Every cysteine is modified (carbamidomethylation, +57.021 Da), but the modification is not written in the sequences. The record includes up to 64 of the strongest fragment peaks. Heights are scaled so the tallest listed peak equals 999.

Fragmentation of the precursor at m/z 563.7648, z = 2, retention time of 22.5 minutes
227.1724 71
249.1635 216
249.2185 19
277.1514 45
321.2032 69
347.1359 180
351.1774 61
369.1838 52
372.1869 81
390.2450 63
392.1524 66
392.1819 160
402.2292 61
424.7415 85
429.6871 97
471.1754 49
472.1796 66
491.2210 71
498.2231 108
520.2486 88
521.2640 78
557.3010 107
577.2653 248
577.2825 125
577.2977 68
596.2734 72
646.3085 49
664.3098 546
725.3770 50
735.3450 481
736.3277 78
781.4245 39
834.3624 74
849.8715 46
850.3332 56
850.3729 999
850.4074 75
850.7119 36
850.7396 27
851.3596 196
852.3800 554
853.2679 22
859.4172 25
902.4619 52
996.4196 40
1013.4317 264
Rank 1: LYDASGMVDR (prob. 0.99)
Chemical formula: C47H75N13O17S
Intensity explained: 55%
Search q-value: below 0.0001
Protein: Peptidase, M24 family (BruAb1_1520, Q57BY6)
Residues: 139-148
Organism: Brucella abortus
Neutral mass: 1125.515 Da
Ions assigned: a2 (249.1635), b2 (277.1514), internal-ASGM (347.1359), y3-17 (372.1869), b3 (392.1819), y9-18(2+) (498.2231), y4 (520.2486), y5 (577.2825), y6-18 (646.3085), y6 (664.3098), y7 (735.3450), y8 (850.3729), y9-17 (996.4196), y9 (1013.4317)

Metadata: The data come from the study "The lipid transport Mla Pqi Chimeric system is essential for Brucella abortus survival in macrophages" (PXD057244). In terms of species, the sample is from Brucella abortus. Experimental condition: material: cell lysate; extract: Strep-tag affinity pull-down of MpcA (MagStrep XT beads). Proteins were cut into peptides with trypsin. Spectra from timsTOF Pro.